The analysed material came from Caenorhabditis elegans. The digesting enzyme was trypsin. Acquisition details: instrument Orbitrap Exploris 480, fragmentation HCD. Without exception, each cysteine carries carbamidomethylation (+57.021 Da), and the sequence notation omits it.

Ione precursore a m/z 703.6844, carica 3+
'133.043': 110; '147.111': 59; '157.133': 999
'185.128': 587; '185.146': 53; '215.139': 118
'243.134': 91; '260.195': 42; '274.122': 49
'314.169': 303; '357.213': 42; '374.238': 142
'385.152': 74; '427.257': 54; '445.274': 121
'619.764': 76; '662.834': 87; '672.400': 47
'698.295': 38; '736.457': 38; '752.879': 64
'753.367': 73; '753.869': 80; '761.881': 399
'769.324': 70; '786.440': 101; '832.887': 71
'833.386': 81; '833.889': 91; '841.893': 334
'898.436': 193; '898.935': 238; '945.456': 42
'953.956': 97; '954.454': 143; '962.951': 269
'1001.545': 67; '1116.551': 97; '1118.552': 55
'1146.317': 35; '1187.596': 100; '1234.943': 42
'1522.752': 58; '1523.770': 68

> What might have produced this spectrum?
#1 ALELCPTHADSQNNLANIK 99%

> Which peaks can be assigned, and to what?
157.133 [a2]; 185.128 [b2]; 761.881 [y14 2+]; 841.893 [y15 2+]; 314.169 [b3]; 962.951 [y17 2+]; 898.935 [y16 2+ isotope]; 898.436 [y16 2+]; 954.454 [y17-NH3 2+]; 374.238 [y3]; 445.274 [y4]; 215.139 [internal LE-CO]; 133.043 [imm. C(cam)]; 786.440 [y7]; 1187.596 [y11]; 1116.551 [y10]; 953.956 [y17-H2O 2+]; 243.134 [internal LE]; 833.889 [y15-NH3 2+ isotope]; 662.834 [y12 2+]; 833.386 [y15-NH3 2+]; 753.869 [y14-NH3 2+ isotope]; 753.367 [y14-NH3 2+]; 832.887 [b15 2+]; 752.879 [y14-H2O 2+]; 147.111 [y1]; 1522.752 [y14]; 427.257 [b4]; 274.122 [internal LC]; 672.400 [y6]; 357.213 [y3-NH3]; 260.195 [y2]